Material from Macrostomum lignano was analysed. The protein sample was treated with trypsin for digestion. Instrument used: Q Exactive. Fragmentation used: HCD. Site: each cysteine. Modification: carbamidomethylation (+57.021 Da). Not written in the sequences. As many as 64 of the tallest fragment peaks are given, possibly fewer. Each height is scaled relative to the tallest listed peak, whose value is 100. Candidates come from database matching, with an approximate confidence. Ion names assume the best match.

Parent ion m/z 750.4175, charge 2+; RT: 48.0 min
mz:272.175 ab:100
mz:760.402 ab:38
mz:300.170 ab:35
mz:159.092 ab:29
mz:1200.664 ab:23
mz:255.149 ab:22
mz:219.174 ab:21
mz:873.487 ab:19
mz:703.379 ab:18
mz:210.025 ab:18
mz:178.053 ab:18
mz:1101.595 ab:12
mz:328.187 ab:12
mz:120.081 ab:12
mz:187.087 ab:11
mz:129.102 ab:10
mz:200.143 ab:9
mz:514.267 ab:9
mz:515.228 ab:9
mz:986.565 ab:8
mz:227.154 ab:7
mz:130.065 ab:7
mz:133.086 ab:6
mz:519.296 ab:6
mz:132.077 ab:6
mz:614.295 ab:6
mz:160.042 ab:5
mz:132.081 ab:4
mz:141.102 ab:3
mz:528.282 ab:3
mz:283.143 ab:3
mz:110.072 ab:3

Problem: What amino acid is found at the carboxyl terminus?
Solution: Lysine, symbol K.

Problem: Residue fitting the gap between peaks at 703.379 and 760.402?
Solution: The gap is 57.023, which matches glycine (G), residue mass 57.021.

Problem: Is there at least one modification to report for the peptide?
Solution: No modification to report.

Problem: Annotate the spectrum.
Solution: {"y4": 519.296, "y6": 703.379, "y7": 760.402, "y8": 873.487, "y9": 986.565, "y10": 1101.595, "y11": 1200.664, "b2": 300.170, "b4": 514.267, "y1-H2O": 129.102, "a2": 272.175, "int(IVD)": 328.187, "imm W": 159.092}

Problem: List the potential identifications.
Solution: WIVDLLGPSCLVK (99%)

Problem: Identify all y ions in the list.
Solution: y4, y6, y7, y8, y9, y10 and y11.

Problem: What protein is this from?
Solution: Uncharacterized protein (BOX15_Mlig013546g2, A0A267G5U5), residues 325 to 337; number of other genes with the same peptide: 1.

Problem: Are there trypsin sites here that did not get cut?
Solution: No, none.